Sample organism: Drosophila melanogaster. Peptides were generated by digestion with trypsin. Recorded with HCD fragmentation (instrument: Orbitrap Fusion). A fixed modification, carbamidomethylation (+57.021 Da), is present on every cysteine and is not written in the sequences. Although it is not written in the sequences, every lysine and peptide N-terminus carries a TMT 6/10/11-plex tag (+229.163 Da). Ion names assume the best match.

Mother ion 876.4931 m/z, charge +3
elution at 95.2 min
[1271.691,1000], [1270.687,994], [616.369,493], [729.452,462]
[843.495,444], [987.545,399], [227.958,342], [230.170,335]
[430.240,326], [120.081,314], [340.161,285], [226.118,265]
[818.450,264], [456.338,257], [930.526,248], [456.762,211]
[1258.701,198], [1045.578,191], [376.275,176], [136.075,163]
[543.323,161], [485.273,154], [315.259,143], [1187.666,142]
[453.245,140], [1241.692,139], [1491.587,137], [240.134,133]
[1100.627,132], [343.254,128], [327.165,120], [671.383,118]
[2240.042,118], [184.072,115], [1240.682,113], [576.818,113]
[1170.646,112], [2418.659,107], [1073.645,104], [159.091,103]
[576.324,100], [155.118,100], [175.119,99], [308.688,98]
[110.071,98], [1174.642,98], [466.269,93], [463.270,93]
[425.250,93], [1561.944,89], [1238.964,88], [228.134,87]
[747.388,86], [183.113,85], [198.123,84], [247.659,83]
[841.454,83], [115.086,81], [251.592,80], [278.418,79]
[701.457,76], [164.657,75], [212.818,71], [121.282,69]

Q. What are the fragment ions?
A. y1 at 175.119, y4 at 430.240, y5 at 543.323, y6 at 671.383, y7 at 818.450, y8(2+) at 466.269, y9 at 1045.578, y11 at 1270.687, b1 at 343.254, b2 at 456.338, b3 at 616.369, b4 at 729.452, b5 at 843.495, b6 at 930.526, b7 at 987.545, b8 at 1100.627, b9 at 1187.666, b10 at 1258.701, b9-17 at 1170.646, b10-18 at 1240.682, a1 at 315.259, a4 at 701.457, internal PQ-28 at 198.123, internal PQ at 226.118, internal LN at 228.134, internal PQN at 340.161, internal PQNI at 453.245, imm F at 120.081, intact tag at 230.170, b10-18+i at 1241.692, y11+i at 1271.691

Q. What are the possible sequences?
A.
* LLCLNSGLSAVPQNIFQLPSAR, probability 99%

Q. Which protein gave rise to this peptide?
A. GH11385p (Irc, Q9VEP8), residues 667 to 688.